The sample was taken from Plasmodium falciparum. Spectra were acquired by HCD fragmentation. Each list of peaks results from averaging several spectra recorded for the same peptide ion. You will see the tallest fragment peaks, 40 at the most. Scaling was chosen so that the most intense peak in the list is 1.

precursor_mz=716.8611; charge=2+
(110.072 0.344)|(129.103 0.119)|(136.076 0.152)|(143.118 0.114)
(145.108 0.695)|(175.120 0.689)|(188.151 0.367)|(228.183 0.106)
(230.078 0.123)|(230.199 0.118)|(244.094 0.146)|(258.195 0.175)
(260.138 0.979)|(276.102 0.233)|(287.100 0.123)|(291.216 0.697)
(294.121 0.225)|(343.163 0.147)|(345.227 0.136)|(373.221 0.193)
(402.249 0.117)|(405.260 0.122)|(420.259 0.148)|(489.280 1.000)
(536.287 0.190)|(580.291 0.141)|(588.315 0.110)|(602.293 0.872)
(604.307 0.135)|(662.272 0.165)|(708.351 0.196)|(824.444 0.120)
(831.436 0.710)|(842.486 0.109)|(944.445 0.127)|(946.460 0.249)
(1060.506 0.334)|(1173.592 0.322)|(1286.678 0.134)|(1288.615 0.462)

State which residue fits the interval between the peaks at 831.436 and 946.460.
Observed 115.024, residue mass 115.027, matched to aspartate (D).

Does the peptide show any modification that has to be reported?
Yes, an iTRAQ 4-plex tag on the N-terminus.

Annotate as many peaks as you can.
175.120 y1; 402.249 y3; 489.280 y4; 604.307 y5; 831.436 y7; 946.460 y8; 1060.506 y9; 1173.592 y10; 260.138 b1; 373.221 b2; 602.293 b4; 944.445 b7; 345.227 a2; 708.351 parent-NH3++; 230.078 internal ND; 343.163 internal LND; 145.108 intact tag

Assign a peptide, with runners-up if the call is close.
(+144.10)-DLNDINDSNIR
Confidence: 0.99
Close rivals: n/a

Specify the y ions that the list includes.
y1, y3, y4, y5, y7, y8, y9 and y10.

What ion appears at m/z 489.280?
m/z 489.280 = y4; the last 4 residues (SNIR), charge 1+.

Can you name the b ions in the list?
b1, b2, b4 and b7.